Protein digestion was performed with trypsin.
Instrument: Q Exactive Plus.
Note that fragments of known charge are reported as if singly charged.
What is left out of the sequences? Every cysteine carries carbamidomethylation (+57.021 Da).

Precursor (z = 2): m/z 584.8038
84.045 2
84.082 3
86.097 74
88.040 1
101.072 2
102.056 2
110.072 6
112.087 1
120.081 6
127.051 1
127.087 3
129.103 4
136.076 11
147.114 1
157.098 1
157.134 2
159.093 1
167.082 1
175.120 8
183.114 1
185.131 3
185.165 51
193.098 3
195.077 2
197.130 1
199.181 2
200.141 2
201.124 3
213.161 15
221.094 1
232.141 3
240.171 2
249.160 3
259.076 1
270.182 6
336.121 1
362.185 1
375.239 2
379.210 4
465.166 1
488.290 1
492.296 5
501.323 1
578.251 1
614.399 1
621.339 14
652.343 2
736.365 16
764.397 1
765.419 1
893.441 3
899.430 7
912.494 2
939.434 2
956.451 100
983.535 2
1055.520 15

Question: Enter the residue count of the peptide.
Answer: The peptide is 10 residues long.

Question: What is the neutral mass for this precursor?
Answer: 1167.593 Da, from (m/z − 1.00728) × 2.

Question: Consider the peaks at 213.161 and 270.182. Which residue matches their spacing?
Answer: They sit 57.021 apart, and that matches glycine (G) (residue mass 57.021).

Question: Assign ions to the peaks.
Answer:
175.120: y1
232.141: y2
379.210: y3
492.296: y4
621.339: y5
736.365: y6
899.430: y7
956.451: y8
1055.520: y9
213.161: b2
270.182: b3
362.185: y3-NH3
185.165: a2
129.103: internal VG-CO
157.098: internal VG
193.098: internal GY-CO
221.094: internal GY
336.121: internal GYD
465.166: internal GYDE
84.045: imm. E-H2O
86.097: imm. L/I
88.040: imm. D
102.056: imm. E
112.087: imm. R-NH3
120.081: imm. F
136.076: imm. Y

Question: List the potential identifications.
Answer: IVGYDEIFGR
Confidence: 0.99
Runners-up: n/a

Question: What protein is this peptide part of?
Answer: Transcription elongation factor GreB (greB, A0ABD0BL92), residues 105 to 114.

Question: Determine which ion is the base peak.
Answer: The peak at m/z 956.451 is y8: the last 8 residues (GYDEIFGR), charge 1+.

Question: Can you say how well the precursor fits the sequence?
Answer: The deviation from the calculated m/z of 584.8035 is +0.5 ppm.